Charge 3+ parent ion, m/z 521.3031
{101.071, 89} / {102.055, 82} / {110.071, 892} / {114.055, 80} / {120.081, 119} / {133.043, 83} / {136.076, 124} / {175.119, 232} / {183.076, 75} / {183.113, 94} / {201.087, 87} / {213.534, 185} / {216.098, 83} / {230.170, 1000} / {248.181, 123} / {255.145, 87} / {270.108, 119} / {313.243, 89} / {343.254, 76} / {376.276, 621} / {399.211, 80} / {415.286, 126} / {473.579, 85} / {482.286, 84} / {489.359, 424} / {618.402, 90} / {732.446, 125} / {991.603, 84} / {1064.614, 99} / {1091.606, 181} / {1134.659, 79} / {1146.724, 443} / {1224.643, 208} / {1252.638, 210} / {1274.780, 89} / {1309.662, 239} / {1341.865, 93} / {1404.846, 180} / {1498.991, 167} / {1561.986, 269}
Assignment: [Acetyl]-ASSQGK[TMT6plex]NELK[TMT6plex]
How sure: 99%
Modifications: acetylation on the N-terminus, a TMT 6/10/11-plex tag on K6 and a TMT 6/10/11-plex tag on K10
Elemental formula: C61[13C]8H118N16[15N]2O22
Error: -0.2 ppm
Explained intensity: 43%
Bond coverage: 8 of 9
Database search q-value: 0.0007
Neutral mass: 1560.887 Da
Order not shown by the fragments: G5-K6
Peak annotations:
{101.071, 89} Q immonium / {102.055, 82} E immonium / {110.071, 892} none / {114.055, 80} b(1) / {120.081, 119} none / {133.043, 83} none / {136.076, 124} none / {175.119, 232} none / {183.076, 75} b(2)-H2O / {183.113, 94} none / {201.087, 87} b(2) / {213.534, 185} none / {216.098, 83} none / {230.170, 1000} intact tag / {248.181, 123} none / {255.145, 87} none / {270.108, 119} b(3)-H2O / {313.243, 89} none / {343.254, 76} none / {376.276, 621} y(1) / {399.211, 80} none / {415.286, 126} none / {473.579, 85} none / {482.286, 84} none / {489.359, 424} y(2) / {618.402, 90} y(3) / {732.446, 125} y(4) / {991.603, 84} none / {1064.614, 99} none / {1091.606, 181} none / {1134.659, 79} none / {1146.724, 443} y(6) / {1224.643, 208} none / {1252.638, 210} none / {1274.780, 89} y(7) / {1309.662, 239} none / {1341.865, 93} none / {1404.846, 180} none / {1498.991, 167} none / {1561.986, 269} none

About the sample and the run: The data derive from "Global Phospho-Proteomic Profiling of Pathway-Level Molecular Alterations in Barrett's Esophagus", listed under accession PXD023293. The sample was taken from Homo sapiens. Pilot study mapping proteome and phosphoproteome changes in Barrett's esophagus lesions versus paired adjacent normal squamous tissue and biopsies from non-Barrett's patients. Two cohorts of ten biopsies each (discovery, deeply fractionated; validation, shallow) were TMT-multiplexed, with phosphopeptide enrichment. Experimental condition: material: esophageal biopsy; multiplexed: Barrett's esophagus, paired adjacent normal and non-Barrett's control biopsies. Cleavage enzyme: trypsin. The peptides were measured on Q Exactive HF-X. Fragment peaks have been charge-reduced to 1+ wherever their charge could be determined.